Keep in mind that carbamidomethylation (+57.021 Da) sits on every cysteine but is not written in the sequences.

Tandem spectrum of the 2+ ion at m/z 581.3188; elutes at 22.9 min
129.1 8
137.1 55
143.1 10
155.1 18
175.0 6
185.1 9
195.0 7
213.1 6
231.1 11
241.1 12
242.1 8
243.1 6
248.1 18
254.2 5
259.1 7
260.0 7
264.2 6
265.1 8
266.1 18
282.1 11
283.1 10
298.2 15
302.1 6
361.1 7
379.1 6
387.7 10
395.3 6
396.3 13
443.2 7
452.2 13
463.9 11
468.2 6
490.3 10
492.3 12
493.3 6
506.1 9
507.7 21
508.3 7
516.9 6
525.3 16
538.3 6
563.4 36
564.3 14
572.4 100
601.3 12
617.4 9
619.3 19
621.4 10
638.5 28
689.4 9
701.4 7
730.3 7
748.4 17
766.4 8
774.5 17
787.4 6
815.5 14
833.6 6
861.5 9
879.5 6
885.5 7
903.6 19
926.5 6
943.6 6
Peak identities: 155.1 [y1] | 283.1 [y2] | 396.3 [y3] | 525.3 [y4] | 638.5 [y5] | 774.5 [y6] | 387.7 [y6^2+] | 903.6 [y7] | 452.2 [y7^2+] | 516.9 [y8^2+] | 259.1 [b2] | 766.4 [b6] | 879.5 [b7] | 137.1 [y1-H2O] | 265.1 [y2-H2O] | 266.1 [y2-NH3] | 508.3 [y4-NH3] | 885.5 [y7-H2O] | 241.1 [b2-H2O] | 506.1 [b4-H2O] | 619.3 [b5-H2O] | 748.4 [b6-H2O] | 861.5 [b7-H2O] | 231.1 [a2] | 572.4 [p-H2O^2+]
Sequence: EEEK(+8)LELQK(+8), firm, 99%
Mass error: -2.5 ppm; Explained intensity: 55%; Cleavages seen: 8 of 8; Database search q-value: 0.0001; From protein: U5 small nuclear ribonucleoprotein 200 kDa helicase (SNRNP200, O75643); Residues: 1031-1039; Residues whose order the peaks leave open: none

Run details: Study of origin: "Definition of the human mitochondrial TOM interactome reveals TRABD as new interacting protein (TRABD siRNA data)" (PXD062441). The material is from Homo sapiens. Experimental condition: strain: HEK293 Flp-In T-REx; material: whole cell lysate; medium: SILAC DMEM high glucose with 10% dialyzed FBS; time: 72 h after siRNA transfection; silac mix: TRABD siRNA versus non-targeting siRNA. The peptides result from digestion with trypsin. Acquired on Orbitrap Ascend with HCD. The fragment scans are low resolution (about ±0.5 m/z).